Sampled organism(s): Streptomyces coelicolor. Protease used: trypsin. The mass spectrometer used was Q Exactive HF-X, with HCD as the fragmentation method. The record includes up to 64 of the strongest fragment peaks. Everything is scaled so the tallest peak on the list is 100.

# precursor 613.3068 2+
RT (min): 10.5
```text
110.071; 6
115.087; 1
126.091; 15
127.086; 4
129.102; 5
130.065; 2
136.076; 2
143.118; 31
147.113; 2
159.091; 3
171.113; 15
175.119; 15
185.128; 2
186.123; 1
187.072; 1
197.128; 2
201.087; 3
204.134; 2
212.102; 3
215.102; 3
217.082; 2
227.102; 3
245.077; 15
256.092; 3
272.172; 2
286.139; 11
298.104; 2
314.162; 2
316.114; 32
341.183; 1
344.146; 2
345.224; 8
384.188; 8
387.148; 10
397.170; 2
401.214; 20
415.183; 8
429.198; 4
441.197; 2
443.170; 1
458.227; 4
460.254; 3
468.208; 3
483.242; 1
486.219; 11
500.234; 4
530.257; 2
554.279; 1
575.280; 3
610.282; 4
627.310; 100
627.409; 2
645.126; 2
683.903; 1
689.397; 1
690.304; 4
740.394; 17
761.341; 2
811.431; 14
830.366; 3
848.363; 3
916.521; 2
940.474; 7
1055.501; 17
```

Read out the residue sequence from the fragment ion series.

Precursor m/z = 613.3068, charge = 2+, neutral mass = 1224.599 Da.

Start at 19.018 (water plus a proton) and follow the y series from the C-terminus:
y1 175.119: +156.101 = R
y3 401.214: +226.095 = a gap that fits E + P (order open)
y4 530.257: +129.043 = E
y5 627.310: +97.053 = P
y6 740.394: +113.084 = L/I
y7 811.431: +71.037 = A
y8 940.474: +129.043 = E
y9 1055.501: +115.027 = D
Beyond the last y ion, up to the whole peptide (MH+): 170.11 = a gap that fits A + V, or G + L/I (order open)

The b series goes from the N-terminus, and its starting value is a proton (1.007):
b2 171.113: +170.106 = a gap that fits A + V, or G + L/I (order open)
b3 286.139: +115.026 = D
b4 415.183: +129.044 = E
b5 486.219: +71.036 = A

These singly charged ions give only part of the sequence: {170.106}DEALPE{226.095}R. Each L may be isoleucine.

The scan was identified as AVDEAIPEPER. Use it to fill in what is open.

170.106 Da is AV, whose residues add up to 170.106.
226.095 Da is PE, whose residues add up to 226.095.
The whole peptide comes to 1224.599 Da, against 1224.599 measured.

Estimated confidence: very strong
Ions assigned:
mz,ion
143.118,a2
171.113,b2
175.119,y1
185.128,internal AI
201.087,internal EA
215.102,internal VD
217.082,internal DE-CO
227.102,internal PE
245.077,internal DE
286.139,b3
298.104,internal DEA-H2O
314.162,y5 2+
316.114,internal DEA
344.146,internal VDE
384.188,y3-NH3
397.170,b4-H2O
401.214,y3
415.183,b4
429.198,internal DEAI
458.227,a5
468.208,b5-H2O
486.219,b5
530.257,y4
610.282,y5-NH3
627.310,y5
740.394,y6
811.431,y7
940.474,y8
1055.501,y9